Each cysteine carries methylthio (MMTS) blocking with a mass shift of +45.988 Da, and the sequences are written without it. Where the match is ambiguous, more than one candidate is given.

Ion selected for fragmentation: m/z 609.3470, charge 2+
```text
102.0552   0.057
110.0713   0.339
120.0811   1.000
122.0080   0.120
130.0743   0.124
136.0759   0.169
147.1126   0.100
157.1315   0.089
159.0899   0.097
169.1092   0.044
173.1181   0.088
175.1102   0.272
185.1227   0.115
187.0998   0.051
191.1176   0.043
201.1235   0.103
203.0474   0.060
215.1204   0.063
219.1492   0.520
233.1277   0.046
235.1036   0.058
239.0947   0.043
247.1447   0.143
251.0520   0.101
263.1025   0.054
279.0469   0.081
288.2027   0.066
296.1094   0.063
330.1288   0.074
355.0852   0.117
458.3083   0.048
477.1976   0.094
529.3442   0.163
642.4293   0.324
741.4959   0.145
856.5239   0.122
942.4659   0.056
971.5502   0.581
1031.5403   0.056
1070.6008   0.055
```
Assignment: FVDDVIAAVLR (confidence 99%)
Chemical formula: C56H92N14O16
Precursor error: -1.7 ppm
Share of listed intensity explained: 55%
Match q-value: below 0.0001
Peak assignments: Imm-F = 120.0811, a2 = 219.1492, b2 = 247.1447, y2 = 288.2027, int VDD = 330.1288, y4 = 458.3083, b4 = 477.1976, y5 = 529.3442, y6 = 642.4293, y7 = 741.4959, y8 = 856.5239, y9 = 971.5502

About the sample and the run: In terms of species, the sample is from Gallus gallus. Recorded for this sample: strain: specific-pathogen-free White Leghorn; material: spleen; time: 4 days post-infection. The proteins had been digested by trypsin. Instrument | Q Exactive.